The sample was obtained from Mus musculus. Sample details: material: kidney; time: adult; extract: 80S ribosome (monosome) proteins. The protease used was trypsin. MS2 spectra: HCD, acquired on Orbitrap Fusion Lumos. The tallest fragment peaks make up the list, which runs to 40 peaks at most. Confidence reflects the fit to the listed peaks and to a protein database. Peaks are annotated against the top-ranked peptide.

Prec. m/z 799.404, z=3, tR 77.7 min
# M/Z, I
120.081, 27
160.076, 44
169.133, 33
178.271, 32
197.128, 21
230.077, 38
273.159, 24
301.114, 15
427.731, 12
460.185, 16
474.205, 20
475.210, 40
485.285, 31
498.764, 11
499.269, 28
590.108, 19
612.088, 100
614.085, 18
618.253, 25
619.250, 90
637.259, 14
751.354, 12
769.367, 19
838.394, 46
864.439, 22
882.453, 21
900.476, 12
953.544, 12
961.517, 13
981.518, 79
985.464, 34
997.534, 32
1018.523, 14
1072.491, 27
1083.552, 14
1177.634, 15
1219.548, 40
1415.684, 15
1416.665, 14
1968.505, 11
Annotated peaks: y7 at 838.394; y8 at 985.464; y9 at 1072.491; y12 at 1415.684; b8 at 769.367; b9 at 882.453; b10 at 981.518; b12 at 1177.634; b8-H2O at 751.354; b9-H2O at 864.439; internal GEN at 301.114; imm F at 120.081
Peptide: MALTHGASLVPVFSFGENDLYK, 90%
Modified residues: none
Matched intensity: 30%
Backbone bonds with an ion: 7 of 21
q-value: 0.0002
Source protein: 2-acylglycerol O-acyltransferase 1 (Mogat1, Q91ZV4)
Order not fixed by the main ion series: M1-S8, P11-V12, G16-K22